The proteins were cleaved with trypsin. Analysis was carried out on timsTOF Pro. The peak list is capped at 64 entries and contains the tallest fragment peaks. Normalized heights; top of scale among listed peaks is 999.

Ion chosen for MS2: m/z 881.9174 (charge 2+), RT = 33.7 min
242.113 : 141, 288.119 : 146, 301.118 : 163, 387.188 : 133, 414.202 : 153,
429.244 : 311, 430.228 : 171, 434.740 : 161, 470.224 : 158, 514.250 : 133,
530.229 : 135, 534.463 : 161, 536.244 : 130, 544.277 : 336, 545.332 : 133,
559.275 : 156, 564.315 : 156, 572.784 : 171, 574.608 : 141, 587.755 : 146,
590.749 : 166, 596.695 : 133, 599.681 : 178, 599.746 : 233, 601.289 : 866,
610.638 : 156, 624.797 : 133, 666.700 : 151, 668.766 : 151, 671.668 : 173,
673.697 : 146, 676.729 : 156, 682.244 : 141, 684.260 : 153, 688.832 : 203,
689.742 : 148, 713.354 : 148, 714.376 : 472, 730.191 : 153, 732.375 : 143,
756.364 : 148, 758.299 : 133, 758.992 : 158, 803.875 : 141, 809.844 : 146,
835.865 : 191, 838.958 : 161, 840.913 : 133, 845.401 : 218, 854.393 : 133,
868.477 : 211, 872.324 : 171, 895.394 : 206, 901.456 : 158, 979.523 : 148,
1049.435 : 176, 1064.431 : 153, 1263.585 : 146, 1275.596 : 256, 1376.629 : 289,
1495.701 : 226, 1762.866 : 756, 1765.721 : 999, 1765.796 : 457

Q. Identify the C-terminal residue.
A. K, that is, lysine.

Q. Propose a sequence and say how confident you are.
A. SAEVTAEDM(ox)VLGDPNAK
Estimated confidence: 90%
Runners-up: nothing close

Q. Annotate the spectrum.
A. 288.119 b3+; 387.188 b4+; 429.244 y4+; 470.224 b5-H2O+; 544.277 y5+; 559.275 b6+; 601.289 y6+; 688.832 y13++; 714.376 y7+; 1049.435 b10+; 1275.596 y12+; 1376.629 y13+

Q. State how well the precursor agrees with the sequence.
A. Theoretical m/z 881.9118; mass error +6.3 ppm.

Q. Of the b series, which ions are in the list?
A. b3, b4, b6 and b10.

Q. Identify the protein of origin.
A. Thiol:disulfide interchange protein dsbA (CCNA_00379, A0A0H3C562), residues 25 to 41.

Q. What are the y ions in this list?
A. y4, y5, y6, y7, y12 and y13.